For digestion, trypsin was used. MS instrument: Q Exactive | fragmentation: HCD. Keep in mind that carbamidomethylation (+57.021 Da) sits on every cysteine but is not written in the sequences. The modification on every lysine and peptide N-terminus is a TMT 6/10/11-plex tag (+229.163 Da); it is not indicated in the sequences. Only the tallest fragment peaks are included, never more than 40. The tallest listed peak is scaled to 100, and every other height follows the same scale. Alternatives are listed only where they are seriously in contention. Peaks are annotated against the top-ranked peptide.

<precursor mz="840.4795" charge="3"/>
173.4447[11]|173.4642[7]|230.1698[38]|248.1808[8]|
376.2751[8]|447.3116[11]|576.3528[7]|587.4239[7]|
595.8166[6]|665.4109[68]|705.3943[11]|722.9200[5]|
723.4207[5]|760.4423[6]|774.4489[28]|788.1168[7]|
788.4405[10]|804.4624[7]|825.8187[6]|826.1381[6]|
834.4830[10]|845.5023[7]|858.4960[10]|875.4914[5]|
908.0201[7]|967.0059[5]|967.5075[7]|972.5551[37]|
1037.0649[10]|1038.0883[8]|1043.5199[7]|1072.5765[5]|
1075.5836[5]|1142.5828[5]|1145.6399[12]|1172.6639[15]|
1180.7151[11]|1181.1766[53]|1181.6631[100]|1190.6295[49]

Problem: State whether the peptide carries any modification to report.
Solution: No.

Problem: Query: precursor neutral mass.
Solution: 2518.417 Da. Working: subtract the proton mass 1.00728 from the m/z, then multiply by 3.

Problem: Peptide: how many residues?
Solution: The peptide is 14 residues long.

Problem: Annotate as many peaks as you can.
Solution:
mz,ion
230.1698,tag ion
376.2751,y1
447.3116,y2
576.3528,y3
587.4239,b1
595.8166,b6 2+
665.4109,y8 2+
705.3943,y4
722.9200,y9 2+
723.4207,y9 2+ isotope
774.4489,b7 2+
804.4624,y5
834.4830,p-H2O 3+
845.5023,b3
858.4960,b9 2+
875.4914,y6
908.0201,b10 2+
967.0059,y13 2+
967.5075,y13 2+ isotope
972.5551,y7
1037.0649,b12 2+
1072.5765,b13 2+
1075.5836,b5
1190.6295,b6

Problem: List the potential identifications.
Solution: KEETEDKPAVEEAK
Match confidence: 99%

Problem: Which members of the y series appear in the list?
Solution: y1, y2, y3, y4, y5, y6, y7, y8, y9 and y13.